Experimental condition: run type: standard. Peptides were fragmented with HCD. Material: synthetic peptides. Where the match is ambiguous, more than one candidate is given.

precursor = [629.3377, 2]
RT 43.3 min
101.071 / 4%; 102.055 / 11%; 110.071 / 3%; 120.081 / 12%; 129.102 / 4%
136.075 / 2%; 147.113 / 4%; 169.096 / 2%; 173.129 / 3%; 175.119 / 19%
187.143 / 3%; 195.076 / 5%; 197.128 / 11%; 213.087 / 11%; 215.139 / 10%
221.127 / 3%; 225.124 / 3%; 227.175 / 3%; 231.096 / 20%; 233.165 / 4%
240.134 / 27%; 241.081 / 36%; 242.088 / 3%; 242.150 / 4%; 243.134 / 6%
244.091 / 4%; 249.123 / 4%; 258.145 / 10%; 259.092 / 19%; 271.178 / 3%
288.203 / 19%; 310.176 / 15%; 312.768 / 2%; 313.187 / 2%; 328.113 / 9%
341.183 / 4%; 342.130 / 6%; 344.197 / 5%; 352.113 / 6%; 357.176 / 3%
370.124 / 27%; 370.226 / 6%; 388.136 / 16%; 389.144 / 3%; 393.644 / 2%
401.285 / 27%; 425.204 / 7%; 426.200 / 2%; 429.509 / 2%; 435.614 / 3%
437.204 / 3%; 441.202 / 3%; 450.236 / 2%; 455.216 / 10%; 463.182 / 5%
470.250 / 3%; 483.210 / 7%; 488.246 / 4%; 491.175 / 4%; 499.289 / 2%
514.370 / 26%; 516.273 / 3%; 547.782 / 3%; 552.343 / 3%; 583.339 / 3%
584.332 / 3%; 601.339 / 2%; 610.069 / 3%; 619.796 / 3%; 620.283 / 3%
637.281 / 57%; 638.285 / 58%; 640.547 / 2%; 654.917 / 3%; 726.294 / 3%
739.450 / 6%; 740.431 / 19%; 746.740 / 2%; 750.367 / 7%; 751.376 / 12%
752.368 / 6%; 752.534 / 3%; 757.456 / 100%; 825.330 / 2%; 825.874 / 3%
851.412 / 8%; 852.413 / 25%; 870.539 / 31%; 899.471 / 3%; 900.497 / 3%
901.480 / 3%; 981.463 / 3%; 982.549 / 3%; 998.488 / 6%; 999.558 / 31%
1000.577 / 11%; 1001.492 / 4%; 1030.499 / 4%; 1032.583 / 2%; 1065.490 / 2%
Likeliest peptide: EEEIQDIILR [0.99]
Modified residues: none
Monoisotopic mass: 1256.6612 Da
Precursor mass error: -0.3 ppm
Explained intensity: 46%
Cleavages seen: 7 of 9
Measured neutral mass: 1256.661 Da
Order not fixed by the main ion series: Q5-D6
Assignments: {"imm(Q)": 101.071, "a1": 102.055, "y1": 175.119, "int. EI-28": 215.139, "int. EI-18": 225.124, "int. II": 227.175, "a2": 231.096, "b2-18": 241.081, "int. IQ": 242.150, "int. EI": 243.134, "int. QD": 244.091, "b2": 259.092, "y2-17": 271.178, "y2": 288.203, "int. IQD": 357.176, "b3-18": 370.124, "y6-18(2+)": 370.226, "b3": 388.136, "y3": 401.285, "b4-18": 483.210, "y4": 514.370, "b6-18": 726.294, "y6-18": 739.450, "y6-17": 740.431, "y6": 757.456, "y7": 870.539, "y8-17": 982.549}